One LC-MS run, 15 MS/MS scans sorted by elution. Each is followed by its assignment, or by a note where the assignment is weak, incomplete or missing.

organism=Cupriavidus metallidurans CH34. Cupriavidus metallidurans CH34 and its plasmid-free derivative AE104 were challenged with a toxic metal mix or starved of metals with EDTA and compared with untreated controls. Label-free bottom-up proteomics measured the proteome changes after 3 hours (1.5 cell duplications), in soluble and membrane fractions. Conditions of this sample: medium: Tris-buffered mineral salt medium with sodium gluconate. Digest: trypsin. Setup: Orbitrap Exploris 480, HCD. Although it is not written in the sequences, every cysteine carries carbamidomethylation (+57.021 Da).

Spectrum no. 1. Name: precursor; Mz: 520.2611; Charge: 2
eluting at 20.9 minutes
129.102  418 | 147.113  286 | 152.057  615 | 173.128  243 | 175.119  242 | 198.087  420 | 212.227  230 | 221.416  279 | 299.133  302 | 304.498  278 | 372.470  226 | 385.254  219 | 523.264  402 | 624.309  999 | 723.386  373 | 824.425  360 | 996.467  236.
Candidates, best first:
  GSATVTYQGR: very high
Assigned peaks:
| m/z | ion |
|---|---|
| 175.119 | y1 |
| 198.087 | b3-18 |
| 299.133 | b4-18 |
| 523.264 | y4 |
| 624.309 | y5 |
| 824.425 | y7 |

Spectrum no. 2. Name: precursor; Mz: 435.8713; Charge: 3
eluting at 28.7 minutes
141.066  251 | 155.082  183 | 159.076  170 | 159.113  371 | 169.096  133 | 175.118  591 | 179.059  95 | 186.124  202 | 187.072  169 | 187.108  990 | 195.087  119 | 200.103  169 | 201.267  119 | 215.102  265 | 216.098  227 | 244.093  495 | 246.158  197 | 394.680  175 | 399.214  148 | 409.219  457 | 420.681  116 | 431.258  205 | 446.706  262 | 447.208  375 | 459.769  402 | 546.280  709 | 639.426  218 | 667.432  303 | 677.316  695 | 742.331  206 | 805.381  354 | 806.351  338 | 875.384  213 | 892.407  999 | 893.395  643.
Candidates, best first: no confident match

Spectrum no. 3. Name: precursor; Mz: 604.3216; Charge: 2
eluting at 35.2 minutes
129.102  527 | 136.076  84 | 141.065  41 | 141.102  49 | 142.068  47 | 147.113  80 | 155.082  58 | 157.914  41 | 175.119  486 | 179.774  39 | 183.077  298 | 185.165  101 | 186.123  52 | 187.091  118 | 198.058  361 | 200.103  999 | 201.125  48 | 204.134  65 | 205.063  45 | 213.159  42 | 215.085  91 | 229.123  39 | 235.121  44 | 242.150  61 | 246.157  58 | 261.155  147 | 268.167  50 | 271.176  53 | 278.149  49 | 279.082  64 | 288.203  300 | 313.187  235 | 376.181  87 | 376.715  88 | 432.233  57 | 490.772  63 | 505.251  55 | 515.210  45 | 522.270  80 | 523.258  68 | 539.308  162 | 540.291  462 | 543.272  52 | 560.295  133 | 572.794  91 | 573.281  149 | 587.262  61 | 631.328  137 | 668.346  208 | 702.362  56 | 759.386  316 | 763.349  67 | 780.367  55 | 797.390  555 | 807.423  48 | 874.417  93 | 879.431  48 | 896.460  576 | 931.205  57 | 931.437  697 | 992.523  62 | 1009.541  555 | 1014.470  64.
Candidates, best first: none found
Some peaks fit a peptide that may have been co-isolated: MM[+15.9949]GDGAAQWAR, 2+, precursor 605.26. Ions: y1 175.119, y2 246.157, b2 279.082, y3 432.233, y4 560.295, y5 631.328, y7 759.386, y8 874.417, y9 931.437

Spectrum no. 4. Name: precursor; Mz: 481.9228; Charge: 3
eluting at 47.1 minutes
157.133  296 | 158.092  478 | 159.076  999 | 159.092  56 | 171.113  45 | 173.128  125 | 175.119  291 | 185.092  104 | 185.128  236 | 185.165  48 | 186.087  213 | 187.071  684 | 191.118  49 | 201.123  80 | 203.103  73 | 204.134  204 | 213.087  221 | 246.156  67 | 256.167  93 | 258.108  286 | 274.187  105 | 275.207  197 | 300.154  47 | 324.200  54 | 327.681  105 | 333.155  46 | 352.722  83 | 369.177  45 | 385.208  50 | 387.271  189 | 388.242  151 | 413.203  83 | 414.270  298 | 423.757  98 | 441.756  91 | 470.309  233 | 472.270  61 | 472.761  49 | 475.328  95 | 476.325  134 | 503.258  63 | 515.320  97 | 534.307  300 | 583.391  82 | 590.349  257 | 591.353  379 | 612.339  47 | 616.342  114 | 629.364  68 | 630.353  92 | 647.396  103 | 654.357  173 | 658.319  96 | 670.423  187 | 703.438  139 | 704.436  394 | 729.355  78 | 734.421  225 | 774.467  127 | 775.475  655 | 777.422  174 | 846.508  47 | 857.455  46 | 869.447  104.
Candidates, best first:
  SRAEVDAVIEQAR: low
Assigned peaks:
| m/z | ion |
|---|---|
| 158.092 | b3^2 |
| 175.119 | y1 |
| 246.156 | y2 |
| 503.258 | y4 |
| 616.342 | y5 |
| 658.319 | b6 |
| 729.355 | b7 |
Probably co-isolated: NAFNTPIGK, 2+, precursor 481.26. Ions: b2 186.087, y2 204.134, b3 333.155, y4 414.270, y5 515.320, y6 629.364

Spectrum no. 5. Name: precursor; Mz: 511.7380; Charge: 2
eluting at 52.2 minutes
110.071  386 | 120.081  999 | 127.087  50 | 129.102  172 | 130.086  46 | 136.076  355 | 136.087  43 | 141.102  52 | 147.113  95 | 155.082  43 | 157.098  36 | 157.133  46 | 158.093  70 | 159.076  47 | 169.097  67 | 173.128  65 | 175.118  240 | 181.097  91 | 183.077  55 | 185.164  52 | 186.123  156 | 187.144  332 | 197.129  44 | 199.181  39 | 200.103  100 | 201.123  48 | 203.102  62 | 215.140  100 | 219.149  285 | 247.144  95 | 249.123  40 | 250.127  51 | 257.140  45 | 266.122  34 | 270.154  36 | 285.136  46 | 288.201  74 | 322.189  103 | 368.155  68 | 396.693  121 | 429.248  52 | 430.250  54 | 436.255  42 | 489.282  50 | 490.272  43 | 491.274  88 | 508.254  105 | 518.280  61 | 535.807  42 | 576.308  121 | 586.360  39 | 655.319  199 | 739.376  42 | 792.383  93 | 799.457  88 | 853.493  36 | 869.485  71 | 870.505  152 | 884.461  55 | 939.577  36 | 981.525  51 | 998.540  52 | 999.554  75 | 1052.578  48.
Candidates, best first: unknown

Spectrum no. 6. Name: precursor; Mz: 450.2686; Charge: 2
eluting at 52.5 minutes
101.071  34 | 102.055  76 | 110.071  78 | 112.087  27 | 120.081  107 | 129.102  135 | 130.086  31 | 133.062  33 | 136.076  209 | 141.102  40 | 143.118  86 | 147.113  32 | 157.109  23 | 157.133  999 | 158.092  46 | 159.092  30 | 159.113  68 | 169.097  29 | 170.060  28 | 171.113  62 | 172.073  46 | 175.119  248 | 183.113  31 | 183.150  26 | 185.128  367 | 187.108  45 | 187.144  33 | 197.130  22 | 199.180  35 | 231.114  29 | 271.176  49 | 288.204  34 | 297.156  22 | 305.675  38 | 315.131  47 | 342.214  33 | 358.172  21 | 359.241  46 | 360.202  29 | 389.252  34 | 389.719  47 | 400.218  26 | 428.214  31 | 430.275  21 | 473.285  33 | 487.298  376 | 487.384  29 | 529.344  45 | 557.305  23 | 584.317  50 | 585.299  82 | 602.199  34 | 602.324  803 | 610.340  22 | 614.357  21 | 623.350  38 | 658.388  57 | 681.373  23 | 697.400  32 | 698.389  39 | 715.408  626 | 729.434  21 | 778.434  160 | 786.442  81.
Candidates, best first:
  LGAEGIAIR: high
Assigned peaks:
| m/z | ion |
|---|---|
| 102.055 | imm E |
| 112.087 | imm R-17 |
| 143.118 | a2 |
| 157.109 | y1-18 |
| 158.092 | y1-17 |
| 171.113 | b2 |
| 175.119 | y1 |
| 271.176 | y2-17 |
| 288.204 | y2 |
| 342.214 | y3-17 |
| 359.241 | y3 |
| 428.214 | b5 |
| 529.344 | y5 |
| 658.388 | y6 |
| 729.434 | y7 |
| 786.442 | y8 |
Probably co-isolated: VSVNGLPAHIGQR, 3+, precursor 449.92. Ions: b2 187.108, y3 360.202, b4 400.218, y4 473.285, y5 610.340, y7 778.434

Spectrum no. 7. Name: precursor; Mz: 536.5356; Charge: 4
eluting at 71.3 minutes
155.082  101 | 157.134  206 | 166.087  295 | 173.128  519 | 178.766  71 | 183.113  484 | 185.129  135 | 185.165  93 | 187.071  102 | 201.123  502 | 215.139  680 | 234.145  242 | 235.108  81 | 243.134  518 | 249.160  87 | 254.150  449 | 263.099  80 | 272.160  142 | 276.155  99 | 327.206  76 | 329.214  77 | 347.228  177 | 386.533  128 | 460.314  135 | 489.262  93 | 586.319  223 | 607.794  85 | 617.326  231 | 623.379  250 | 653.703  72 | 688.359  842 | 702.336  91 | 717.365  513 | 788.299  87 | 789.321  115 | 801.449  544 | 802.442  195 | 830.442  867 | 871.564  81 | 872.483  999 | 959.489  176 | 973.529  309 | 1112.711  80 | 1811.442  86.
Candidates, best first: none found

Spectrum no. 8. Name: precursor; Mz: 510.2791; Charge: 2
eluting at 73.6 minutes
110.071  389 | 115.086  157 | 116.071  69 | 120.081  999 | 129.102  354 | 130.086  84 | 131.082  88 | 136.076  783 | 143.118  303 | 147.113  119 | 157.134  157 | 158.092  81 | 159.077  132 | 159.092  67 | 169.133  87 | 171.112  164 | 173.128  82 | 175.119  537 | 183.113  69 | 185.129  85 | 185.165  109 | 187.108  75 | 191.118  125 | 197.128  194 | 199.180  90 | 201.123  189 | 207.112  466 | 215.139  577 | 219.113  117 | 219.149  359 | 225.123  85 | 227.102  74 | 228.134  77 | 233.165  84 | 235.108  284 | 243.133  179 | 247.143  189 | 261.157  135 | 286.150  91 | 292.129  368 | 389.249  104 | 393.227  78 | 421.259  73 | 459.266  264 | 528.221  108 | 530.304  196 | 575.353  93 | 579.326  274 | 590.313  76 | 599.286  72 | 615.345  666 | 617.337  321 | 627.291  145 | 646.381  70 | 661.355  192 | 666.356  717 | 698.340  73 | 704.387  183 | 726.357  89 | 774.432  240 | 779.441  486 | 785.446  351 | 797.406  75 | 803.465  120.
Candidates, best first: no confident match

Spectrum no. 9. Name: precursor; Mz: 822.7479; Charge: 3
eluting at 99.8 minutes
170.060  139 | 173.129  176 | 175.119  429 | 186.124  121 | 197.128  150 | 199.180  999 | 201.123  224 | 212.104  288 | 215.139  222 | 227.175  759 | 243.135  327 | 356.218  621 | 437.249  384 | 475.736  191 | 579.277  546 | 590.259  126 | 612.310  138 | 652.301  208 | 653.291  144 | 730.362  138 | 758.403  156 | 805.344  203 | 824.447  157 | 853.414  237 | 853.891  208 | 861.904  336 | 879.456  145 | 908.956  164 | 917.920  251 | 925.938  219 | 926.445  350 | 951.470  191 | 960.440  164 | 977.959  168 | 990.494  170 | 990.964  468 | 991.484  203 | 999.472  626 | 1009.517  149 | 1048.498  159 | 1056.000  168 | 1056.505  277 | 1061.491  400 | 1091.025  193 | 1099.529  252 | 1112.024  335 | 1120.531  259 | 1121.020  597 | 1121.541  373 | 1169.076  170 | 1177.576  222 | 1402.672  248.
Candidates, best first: unassigned

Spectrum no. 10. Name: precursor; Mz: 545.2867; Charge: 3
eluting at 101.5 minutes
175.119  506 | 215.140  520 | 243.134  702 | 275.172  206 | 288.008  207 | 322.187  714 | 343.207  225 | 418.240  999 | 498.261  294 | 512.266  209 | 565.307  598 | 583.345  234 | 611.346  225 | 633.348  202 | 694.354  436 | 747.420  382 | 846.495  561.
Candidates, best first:
  LPTEAVLSEEFGVSR: high
Assigned peaks:
| m/z | ion |
|---|---|
| 175.119 | y1 |
| 343.207 | y3-18 |
| 418.240 | y4 |
| 512.266 | b5 |
| 565.307 | y5 |
| 583.345 | a6 |
| 611.346 | b6 |
| 694.354 | y6 |

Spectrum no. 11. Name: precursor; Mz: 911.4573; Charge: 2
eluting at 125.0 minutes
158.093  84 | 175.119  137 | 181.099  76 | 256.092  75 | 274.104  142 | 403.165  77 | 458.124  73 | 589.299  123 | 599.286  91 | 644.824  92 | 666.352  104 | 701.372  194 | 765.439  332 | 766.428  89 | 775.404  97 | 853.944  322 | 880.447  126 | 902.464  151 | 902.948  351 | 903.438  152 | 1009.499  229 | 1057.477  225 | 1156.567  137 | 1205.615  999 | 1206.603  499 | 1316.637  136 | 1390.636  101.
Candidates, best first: no confident match

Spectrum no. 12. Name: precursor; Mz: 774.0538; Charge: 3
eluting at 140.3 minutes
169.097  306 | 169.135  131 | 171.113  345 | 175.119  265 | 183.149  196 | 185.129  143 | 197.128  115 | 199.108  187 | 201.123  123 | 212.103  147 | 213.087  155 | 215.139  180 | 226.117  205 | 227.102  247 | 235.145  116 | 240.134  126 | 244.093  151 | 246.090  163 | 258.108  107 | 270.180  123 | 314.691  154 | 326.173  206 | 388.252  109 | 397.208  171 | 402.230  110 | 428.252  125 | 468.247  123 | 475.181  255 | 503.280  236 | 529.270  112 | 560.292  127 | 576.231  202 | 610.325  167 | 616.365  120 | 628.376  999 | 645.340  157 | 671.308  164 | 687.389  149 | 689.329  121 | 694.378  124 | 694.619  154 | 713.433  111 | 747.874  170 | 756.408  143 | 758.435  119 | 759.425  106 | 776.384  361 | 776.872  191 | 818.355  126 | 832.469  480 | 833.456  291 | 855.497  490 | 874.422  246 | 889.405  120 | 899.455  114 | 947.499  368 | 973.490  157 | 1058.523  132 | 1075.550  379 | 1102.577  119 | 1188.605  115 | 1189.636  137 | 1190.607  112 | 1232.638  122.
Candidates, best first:
  AVPDFDTIEASVQDGFPATLAR: high
Assigned peaks:
| m/z | ion |
|---|---|
| 171.113 | b2 |
| 175.119 | y1 |
| 314.691 | y6^2 |
| 475.181 | internal-PDFD |
| 529.270 | y10-18^2 |
| 576.231 | internal-PDFDT |
| 628.376 | y6 |
| 832.469 | y8 |
| 947.499 | y9 |
| 1058.523 | y10-17 |
| 1075.550 | y10 |

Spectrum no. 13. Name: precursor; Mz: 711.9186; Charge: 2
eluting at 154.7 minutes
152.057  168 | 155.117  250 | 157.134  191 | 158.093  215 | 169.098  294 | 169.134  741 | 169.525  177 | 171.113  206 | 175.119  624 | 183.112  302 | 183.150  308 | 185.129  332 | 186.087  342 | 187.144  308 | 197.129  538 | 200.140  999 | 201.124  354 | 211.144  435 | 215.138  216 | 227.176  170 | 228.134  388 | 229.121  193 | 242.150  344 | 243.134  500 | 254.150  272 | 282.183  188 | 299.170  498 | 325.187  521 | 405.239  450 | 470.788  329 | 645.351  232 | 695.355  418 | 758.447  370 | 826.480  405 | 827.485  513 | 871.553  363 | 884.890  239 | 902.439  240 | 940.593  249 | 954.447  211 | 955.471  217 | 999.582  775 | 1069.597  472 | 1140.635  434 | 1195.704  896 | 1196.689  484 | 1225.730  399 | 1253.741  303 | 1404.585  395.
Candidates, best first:
  NLPVQLLEELVR: high
Assigned peaks:
| m/z | ion |
|---|---|
| 158.093 | y1-17 |
| 175.119 | y1 |
| 200.140 | a2 |
| 228.134 | b2 |
| 325.187 | b3 |
| 645.351 | y5 |
| 758.447 | y6 |
| 999.582 | y8 |
| 1195.704 | y10 |

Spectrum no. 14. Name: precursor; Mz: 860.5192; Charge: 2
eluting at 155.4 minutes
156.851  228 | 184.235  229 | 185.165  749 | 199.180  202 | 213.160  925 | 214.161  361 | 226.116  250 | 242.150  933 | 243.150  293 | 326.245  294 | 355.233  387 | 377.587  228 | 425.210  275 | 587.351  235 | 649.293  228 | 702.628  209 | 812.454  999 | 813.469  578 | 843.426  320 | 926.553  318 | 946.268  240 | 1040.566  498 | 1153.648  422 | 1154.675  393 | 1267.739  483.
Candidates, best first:
  LNSLKPRVPQIAEVR: low
Assigned peaks:
| m/z | ion |
|---|---|
| 587.351 | y5 |
| 812.454 | y7 |

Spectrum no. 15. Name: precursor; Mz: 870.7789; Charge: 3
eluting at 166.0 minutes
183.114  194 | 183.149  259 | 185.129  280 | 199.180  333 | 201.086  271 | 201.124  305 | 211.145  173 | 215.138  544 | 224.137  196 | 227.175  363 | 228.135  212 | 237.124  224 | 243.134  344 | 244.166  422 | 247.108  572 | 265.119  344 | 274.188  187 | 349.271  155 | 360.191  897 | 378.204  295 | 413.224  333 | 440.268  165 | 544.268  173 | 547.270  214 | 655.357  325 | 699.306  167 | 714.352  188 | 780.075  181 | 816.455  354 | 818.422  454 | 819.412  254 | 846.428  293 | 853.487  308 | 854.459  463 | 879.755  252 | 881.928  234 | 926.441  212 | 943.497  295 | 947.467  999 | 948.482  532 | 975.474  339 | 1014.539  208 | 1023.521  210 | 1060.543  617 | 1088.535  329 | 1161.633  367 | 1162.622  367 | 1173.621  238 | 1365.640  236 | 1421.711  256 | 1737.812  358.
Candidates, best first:
  YTLLIGVLDDSSCLLEYELHTR: high
Assigned peaks:
| m/z | ion |
|---|---|
| 237.124 | a2 |
| 247.108 | b2-18 |
| 265.119 | b2 |
| 360.191 | b3-18 |
| 378.204 | b3 |
| 413.224 | y3 |
| 655.357 | y5 |
| 818.422 | y6 |
| 947.467 | y7 |
| 975.474 | y16^2 |
| 1060.543 | y8 |
| 1173.621 | y9 |